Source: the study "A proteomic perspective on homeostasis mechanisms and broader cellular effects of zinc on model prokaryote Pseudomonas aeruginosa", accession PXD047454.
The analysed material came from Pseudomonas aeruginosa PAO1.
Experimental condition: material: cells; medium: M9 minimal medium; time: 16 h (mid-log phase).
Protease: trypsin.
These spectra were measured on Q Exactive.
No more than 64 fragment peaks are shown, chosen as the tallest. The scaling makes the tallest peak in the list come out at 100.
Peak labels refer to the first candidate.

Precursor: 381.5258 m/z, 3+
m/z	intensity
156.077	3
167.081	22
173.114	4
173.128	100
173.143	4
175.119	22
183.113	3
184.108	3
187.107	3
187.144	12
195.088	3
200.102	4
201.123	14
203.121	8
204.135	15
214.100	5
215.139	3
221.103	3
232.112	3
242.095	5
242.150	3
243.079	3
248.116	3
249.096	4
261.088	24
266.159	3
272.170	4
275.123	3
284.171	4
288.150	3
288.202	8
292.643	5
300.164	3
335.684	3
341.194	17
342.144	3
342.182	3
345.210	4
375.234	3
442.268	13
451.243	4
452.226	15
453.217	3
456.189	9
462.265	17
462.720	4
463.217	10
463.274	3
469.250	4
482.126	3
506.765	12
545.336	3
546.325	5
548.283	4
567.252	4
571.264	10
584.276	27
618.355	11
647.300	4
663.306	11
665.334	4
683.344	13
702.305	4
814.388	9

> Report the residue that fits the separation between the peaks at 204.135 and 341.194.
They sit 137.059 apart, and that matches histidine (H) (residue mass 137.059).

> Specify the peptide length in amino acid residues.
10 amino acid residues.

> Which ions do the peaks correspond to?
  204.135 y2 +GK
  341.194 y3 +H
  469.250 y4 +Q
  584.276 y5 +D
  292.643 y5 2+
  683.344 y6 +V
  342.182 y6 2+
  814.388 y7 +M
  201.123 b2 +SL
  187.107 y2-NH3
  451.243 y4-H2O
  452.226 y4-NH3
  567.252 y5-NH3
  665.334 y6-H2O
  462.720 y8-H2O 2+
  463.217 y8-NH3 2+
  183.113 b2-H2O
  173.128 a2
  195.088 int. HG
  242.150 int. LQ

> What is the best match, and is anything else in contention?
SLQMVDQHGK
Match probability: 99%

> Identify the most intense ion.
m/z 173.128 represents a2, namely the first 2 residues (SL), charge 1+, minus CO.